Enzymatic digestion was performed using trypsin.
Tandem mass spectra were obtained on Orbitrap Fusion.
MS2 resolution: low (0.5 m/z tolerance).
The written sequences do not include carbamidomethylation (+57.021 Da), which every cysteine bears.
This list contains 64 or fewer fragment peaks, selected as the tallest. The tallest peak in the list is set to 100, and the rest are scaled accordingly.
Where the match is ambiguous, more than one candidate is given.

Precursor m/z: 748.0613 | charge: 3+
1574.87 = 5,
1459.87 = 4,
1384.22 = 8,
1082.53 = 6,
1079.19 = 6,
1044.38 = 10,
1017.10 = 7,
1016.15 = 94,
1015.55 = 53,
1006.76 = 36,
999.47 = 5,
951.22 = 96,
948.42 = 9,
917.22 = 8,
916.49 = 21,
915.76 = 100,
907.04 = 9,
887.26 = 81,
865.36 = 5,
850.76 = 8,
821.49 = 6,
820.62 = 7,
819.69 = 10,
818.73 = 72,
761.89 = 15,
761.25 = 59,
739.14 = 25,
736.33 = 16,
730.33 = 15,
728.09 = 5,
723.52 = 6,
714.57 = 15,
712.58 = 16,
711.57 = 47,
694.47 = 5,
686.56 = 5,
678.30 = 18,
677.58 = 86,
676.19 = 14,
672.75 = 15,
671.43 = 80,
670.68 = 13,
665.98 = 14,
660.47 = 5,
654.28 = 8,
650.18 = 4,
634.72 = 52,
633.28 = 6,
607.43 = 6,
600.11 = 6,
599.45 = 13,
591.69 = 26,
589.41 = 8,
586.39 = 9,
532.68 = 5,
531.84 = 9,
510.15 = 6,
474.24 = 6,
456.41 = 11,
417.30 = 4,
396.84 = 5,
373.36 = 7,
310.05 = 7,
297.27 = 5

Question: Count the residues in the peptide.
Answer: 21 residues long.

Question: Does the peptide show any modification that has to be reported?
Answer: The answer is no.

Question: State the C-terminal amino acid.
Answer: R (arginine).

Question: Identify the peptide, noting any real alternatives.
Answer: LVEAGHDVAAVVAQPDRPNQR, 99%

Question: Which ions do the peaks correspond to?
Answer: 417.30 -> y3, 531.84 -> b11^2, 589.41 -> b6-H2O, 591.69 -> y16^3, 607.43 -> b6, 634.72 -> y18^3, 676.19 -> y12^2, 677.58 -> y19^3, 711.57 -> y13^2, 761.25 -> y14^2, 818.73 -> y15^2, 887.26 -> y16^2, 915.76 -> y17^2, 951.22 -> y18^2, 1015.55 -> y19^2

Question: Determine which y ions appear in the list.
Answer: y3, y12, y13, y14, y15, y16, y17, y18 and y19.

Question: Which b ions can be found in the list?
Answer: b6 and b11.